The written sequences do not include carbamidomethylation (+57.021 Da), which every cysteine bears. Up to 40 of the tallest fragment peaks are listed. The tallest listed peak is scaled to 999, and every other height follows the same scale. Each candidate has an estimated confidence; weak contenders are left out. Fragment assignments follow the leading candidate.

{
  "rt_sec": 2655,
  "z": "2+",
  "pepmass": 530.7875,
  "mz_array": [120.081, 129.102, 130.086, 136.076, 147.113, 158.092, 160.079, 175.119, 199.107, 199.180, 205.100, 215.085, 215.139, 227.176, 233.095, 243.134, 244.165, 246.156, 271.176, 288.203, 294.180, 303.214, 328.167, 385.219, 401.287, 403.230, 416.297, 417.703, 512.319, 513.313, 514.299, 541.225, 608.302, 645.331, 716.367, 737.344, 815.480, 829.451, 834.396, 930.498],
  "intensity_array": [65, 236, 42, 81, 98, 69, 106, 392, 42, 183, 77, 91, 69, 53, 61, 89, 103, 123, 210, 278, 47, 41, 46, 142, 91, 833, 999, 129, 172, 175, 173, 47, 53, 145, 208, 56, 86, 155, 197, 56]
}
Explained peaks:
147.113 y1
294.180 y2
608.302 y5
737.344 y6
834.396 y7
417.703 y7(2+)
227.176 b2
129.102 y1-H2O
130.086 y1-NH3
199.180 a2
120.081 F immonium
First choice: ILPENAEFK (probable)
Molecular formula: C49H77N11O15
Calculated mass: 1059.5601 Da
Precursor error: +0.4 ppm
Intensity explained: 18%
Backbone bonds with an ion: 5 of 8
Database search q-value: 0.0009
Stretches of unproven order: N5-E7
Probable co-eluting peptide: MTLAGNLDAR, charge 2, m/z 531.27; its peaks: y1 175.119, b2 233.095, y2 246.156, y6 645.331, y7 716.367, y8 829.451, y9 930.498

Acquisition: The analysed material came from Fervidobacterium pennivorans DSM 9078. The digesting enzyme was trypsin. The instrument was Orbitrap Exploris 480.